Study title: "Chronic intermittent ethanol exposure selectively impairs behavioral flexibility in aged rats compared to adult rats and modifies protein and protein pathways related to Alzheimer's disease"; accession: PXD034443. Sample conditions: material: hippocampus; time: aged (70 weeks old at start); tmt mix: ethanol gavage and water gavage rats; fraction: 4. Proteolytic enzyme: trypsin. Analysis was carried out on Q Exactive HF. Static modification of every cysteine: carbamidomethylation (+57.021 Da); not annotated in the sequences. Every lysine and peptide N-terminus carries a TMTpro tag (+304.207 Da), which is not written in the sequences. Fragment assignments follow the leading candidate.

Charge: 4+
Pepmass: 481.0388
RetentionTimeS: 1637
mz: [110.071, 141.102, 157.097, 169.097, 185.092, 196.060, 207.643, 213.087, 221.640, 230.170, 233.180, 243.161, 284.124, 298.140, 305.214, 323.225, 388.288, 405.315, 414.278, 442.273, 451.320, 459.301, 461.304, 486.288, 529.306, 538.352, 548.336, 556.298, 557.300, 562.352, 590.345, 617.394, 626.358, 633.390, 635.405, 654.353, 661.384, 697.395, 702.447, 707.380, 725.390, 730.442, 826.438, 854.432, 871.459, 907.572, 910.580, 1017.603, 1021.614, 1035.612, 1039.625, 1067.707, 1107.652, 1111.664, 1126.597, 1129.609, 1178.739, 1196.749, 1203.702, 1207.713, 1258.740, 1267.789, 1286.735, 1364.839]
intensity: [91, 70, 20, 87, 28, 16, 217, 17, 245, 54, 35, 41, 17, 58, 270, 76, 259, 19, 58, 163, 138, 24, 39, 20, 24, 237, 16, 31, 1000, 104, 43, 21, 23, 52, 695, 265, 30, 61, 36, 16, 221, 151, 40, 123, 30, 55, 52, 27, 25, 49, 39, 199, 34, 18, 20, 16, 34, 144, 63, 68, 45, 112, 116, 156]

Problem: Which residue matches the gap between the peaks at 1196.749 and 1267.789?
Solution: The difference is 71.040, which corresponds to alanine (A), residue mass 71.037.

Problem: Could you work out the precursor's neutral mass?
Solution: The value is 1920.126 Da, the product of (m/z − 1.00728) and 4.

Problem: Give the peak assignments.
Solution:
* 557.300 = b2
* 635.405 = y3
* 305.214 = intact tag
* 654.353 = b3
* 221.640 = b1^2
* 538.352 = y2
* 725.390 = b4
* 1067.707 = y4
* 442.273 = b1
* 1364.839 = y7
* 730.442 = PAEK internal
* 1196.749 = y5
* 451.320 = y1
* 854.432 = b5
* 1286.735 = b6
* 1267.789 = y6
* 562.352 = EK internal
* 110.071 = imm. H
* 169.097 = PA internal
* 141.102 = PA-CO internal
* 697.395 = a4
* 414.278 = a1
* 298.140 = PAE internal
* 633.390 = AEK internal
* 1258.740 = a6
* 826.438 = a5
* 1178.739 = y5-H2O
* 185.092 = PS internal
* 529.306 = a2
* 626.358 = a3
* 617.394 = y3-H2O
* 157.097 = PS-CO internal
* 213.087 = DP internal
* 284.124 = DPA internal
* 707.380 = b4-H2O

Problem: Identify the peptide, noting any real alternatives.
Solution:
1) HDPAEKPSK (near certain)

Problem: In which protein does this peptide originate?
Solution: SECIS binding protein 2-like (Secisbp2l, D4A7V0), residues 903 to 911.

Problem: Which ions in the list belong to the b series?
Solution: b1, b2, b3, b4, b5 and b6.

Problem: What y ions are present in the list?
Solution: y1, y2, y3, y4, y5, y6 and y7.